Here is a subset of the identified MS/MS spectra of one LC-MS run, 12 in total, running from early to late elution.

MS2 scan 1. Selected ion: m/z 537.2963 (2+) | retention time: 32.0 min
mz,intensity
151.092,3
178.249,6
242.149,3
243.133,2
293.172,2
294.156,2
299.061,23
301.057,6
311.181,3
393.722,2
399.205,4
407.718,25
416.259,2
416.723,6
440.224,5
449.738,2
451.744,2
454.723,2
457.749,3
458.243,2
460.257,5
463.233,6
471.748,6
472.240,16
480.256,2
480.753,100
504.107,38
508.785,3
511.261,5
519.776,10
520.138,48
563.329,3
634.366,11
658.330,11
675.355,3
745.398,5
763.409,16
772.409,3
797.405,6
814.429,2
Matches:
* GPREAFRQL - secure
Marked peaks:
* 242.149 = y2-H2O
* 243.133 = y2-NH3
* 293.172 = b3-H2O
* 294.156 = b3-NH3
* 311.181 = b3
* 399.205 = b7-NH3²⁺
* 407.718 = b7²⁺
* 416.259 = y3
* 440.224 = b4
* 451.744 = y7-NH3²⁺
* 460.257 = y7²⁺
* 463.233 = b8-NH3²⁺
* 471.748 = b8²⁺
* 508.785 = y8²⁺
* 511.261 = b5
* 563.329 = y4
* 634.366 = y5
* 658.330 = b6
* 745.398 = y6-H2O
* 763.409 = y6
* 797.405 = b7-NH3
* 814.429 = b7

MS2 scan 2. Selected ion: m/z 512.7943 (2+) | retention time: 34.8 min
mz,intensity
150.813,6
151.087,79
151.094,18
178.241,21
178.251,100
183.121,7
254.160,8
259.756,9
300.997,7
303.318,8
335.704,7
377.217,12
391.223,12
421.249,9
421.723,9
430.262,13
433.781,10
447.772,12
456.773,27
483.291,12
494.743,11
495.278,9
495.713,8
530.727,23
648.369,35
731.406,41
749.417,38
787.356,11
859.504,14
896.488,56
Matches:
* KFTPVASKF - secure
Marked peaks:
* 377.217 = b3
* 421.249 = b8-H2O²⁺
* 483.291 = internal-PVASK
* 648.369 = y6
* 731.406 = b7
* 749.417 = y7
* 859.504 = b8
* 896.488 = y8

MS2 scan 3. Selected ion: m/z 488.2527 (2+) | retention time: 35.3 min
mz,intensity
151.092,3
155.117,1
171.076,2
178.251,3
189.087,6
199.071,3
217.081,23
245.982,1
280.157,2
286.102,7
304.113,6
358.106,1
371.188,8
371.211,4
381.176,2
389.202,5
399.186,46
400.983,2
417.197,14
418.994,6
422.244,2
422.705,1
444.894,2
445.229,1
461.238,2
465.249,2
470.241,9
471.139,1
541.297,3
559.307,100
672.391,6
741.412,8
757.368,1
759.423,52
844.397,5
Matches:
* SESIPKDSL - secure
Marked peaks:
* 189.087 = a2
* 199.071 = b2-H2O
* 217.081 = b2
* 280.157 = y5²⁺
* 286.102 = b3-H2O
* 304.113 = b3
* 371.211 = y7-H2O²⁺
* 389.202 = a4
* 399.186 = b4-H2O
* 417.197 = b4
* 422.705 = b8²⁺
* 445.229 = y4-NH3
* 541.297 = y5-H2O
* 559.307 = y5
* 672.391 = y6
* 741.412 = y7-H2O
* 757.368 = b7
* 759.423 = y7
* 844.397 = b8

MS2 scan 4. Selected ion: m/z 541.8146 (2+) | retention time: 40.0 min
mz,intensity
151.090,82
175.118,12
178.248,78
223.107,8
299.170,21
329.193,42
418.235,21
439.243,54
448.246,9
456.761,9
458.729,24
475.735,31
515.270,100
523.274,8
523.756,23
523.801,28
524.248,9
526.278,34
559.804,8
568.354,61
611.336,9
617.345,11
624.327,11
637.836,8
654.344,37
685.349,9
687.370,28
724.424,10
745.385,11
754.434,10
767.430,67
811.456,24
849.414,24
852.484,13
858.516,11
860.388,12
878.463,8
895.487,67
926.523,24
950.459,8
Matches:
* AVQLRWGPR - secure
Marked peaks:
* 175.118 = y1
* 299.170 = b3
* 329.193 = y3
* 448.246 = y7-NH3²⁺
* 456.761 = y7²⁺
* 515.270 = y4
* 568.354 = b5
* 654.344 = y5-NH3
* 754.434 = b6
* 767.430 = y6-NH3
* 811.456 = b7
* 895.487 = y7-NH3

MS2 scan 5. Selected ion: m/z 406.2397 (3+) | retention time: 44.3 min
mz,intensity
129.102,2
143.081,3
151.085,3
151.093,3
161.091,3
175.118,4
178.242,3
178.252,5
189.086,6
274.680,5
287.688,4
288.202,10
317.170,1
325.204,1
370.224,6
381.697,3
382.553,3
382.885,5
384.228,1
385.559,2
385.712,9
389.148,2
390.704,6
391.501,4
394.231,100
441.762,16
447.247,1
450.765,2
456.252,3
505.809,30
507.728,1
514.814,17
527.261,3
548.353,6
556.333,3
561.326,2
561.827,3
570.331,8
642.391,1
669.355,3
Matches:
* STKPPGTFLLR - secure
Marked peaks:
* 161.091 = a2
* 175.118 = y1
* 189.086 = b2
* 274.680 = y4²⁺
* 288.202 = y2
* 325.204 = y5²⁺
* 441.762 = y8-H2O²⁺
* 450.765 = y8²⁺
* 456.252 = b9-H2O²⁺
* 505.809 = y9-H2O²⁺
* 514.814 = y9²⁺
* 548.353 = y4
* 556.333 = y10-H2O²⁺
* 669.355 = b7

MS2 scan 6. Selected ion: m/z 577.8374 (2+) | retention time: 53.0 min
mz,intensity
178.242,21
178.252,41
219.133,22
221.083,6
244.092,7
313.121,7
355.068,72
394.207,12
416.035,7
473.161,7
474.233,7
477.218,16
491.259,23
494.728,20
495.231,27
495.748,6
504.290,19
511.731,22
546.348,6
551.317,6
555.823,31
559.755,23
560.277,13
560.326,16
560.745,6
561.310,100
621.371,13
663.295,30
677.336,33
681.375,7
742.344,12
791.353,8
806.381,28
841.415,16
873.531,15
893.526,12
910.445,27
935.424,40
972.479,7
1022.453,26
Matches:
* TYLRFIVSR - probable
Marked peaks:
* 621.371 = y5
* 681.375 = b5
* 873.531 = y7-NH3
* 893.526 = b7
Likely interfering peptide: KYAQWEESL (2+), giving y2 219.133, y4 477.218, b4 491.259, y5 663.295, b5 677.336, y6 791.353, b6 806.381, b7 935.424, b8 1022.453

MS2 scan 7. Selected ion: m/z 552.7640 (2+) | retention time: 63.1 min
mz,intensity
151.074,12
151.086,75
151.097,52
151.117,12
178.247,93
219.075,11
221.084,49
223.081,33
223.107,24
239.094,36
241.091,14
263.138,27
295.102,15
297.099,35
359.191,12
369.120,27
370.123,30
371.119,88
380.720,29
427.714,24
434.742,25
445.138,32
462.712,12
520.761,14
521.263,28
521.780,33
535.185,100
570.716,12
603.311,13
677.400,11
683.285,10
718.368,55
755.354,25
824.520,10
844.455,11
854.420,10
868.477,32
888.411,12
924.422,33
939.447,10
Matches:
* SYVM[+15.9949]WKAGF - probable
Marked peaks:
* 223.107 = y2
* 427.714 = y7²⁺
* 520.761 = precursor-CH4SO²⁺
* 683.285 = b5
* 755.354 = y6
* 854.420 = y7

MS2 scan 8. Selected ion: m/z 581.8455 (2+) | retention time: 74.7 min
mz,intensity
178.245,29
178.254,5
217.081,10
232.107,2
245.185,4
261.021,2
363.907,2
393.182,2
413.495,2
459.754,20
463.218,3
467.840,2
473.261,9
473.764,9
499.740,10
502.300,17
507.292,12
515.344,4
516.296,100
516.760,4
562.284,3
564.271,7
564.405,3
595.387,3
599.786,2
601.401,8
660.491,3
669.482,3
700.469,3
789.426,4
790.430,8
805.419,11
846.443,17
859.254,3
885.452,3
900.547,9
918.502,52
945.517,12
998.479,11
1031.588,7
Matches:
* VYAEVSRLLL - secure
Marked peaks:
* 245.185 = y2
* 459.754 = b8²⁺
* 463.218 = b4
* 507.292 = b9-H2O²⁺
* 516.296 = b9²⁺
* 562.284 = b5
* 601.401 = y5
* 700.469 = y6
* 805.419 = b7
* 900.547 = y8
* 918.502 = b8
* 1031.588 = b9

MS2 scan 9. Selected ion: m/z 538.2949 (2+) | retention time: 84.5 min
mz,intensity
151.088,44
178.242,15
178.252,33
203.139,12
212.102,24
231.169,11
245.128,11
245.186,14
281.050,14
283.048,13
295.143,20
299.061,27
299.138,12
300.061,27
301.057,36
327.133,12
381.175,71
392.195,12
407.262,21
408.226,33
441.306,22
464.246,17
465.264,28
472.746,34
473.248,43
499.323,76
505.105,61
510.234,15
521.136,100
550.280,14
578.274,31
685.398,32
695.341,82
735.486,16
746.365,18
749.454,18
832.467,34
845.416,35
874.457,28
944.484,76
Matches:
* YYPNPPLVL - secure
Marked peaks:
* 231.169 = y2
* 299.138 = a2
* 327.133 = b2
* 441.306 = y4
* 749.454 = y7
* 845.416 = b7
* 944.484 = b8
Likely interfering peptide: FPFWPAKAL (2+), giving y2 203.139, b2 245.128, b3 392.195, y5 499.323, b4 578.274, y6 685.398, b6 746.365, y7 832.467, b7 874.457

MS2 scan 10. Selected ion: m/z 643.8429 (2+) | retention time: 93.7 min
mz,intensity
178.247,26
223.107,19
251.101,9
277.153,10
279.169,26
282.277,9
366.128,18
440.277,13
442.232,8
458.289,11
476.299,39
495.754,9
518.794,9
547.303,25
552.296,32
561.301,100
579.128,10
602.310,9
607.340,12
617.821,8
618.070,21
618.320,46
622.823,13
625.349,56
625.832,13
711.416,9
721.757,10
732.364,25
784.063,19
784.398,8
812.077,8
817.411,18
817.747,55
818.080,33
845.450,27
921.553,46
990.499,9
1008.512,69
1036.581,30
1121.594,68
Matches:
* SYDPLRIYLF - secure
Marked peaks:
* 223.107 = a2
* 251.101 = b2
* 277.153 = internal-IY
* 279.169 = y2
* 366.128 = b3
* 442.232 = y3
* 495.754 = b8-H2O²⁺
* 518.794 = y8²⁺
* 552.296 = b9-H2O²⁺
* 561.301 = b9²⁺
* 711.416 = y5
* 732.364 = b6
* 845.450 = b7
* 921.553 = y7
* 990.499 = b8-H2O
* 1008.512 = b8
* 1036.581 = y8
* 1121.594 = b9

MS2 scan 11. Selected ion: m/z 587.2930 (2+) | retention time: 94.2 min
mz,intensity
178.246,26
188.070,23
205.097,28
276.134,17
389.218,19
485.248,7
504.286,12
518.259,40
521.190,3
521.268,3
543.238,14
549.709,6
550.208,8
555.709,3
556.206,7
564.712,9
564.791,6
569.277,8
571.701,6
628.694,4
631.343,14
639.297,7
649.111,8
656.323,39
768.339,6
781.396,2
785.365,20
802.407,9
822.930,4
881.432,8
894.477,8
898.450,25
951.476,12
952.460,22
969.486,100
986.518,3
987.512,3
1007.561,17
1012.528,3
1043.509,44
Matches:
* EEIGNLELAW - secure
Marked peaks:
* 205.097 = y1
* 276.134 = y2
* 389.218 = y3
* 518.259 = y4
* 543.238 = b5
* 631.343 = y5
* 639.297 = b6-NH3
* 656.323 = b6
* 768.339 = b7-NH3
* 785.365 = b7
* 802.407 = y7
* 898.450 = b8
* 951.476 = b9-H2O
* 952.460 = b9-NH3
* 969.486 = b9

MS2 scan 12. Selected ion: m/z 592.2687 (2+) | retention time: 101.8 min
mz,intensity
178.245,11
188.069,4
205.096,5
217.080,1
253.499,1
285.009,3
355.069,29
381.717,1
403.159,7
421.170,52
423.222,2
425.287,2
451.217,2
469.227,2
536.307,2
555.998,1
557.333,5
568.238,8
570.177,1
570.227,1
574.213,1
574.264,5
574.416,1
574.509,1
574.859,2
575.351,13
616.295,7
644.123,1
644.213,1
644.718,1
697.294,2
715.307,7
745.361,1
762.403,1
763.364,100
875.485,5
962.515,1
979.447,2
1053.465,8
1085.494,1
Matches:
* EEPIFFDTW - secure
Marked peaks:
* 205.096 = y1
* 217.080 = internal-DT
* 403.159 = y3-H2O
* 421.170 = y3
* 451.217 = b4-H2O
* 469.227 = b4
* 568.238 = y4
* 616.295 = b5
* 697.294 = y5-H2O
* 715.307 = y5
* 763.364 = b6

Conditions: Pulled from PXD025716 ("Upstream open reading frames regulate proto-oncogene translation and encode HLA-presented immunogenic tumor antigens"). The analysed material came from Homo sapiens. Experimental condition: material: CD34-enriched hematopoietic progenitor cells from mobilized blood; clinical group: benign (no hematological malignancy); extract: HLA class I peptides (W6/32 immunoaffinity); method: nano-LC-MS/MS, Orbitrap Fusion Lumos, CID, positive. Digestion protocol: none (no protease). Fragmentation technique: CID.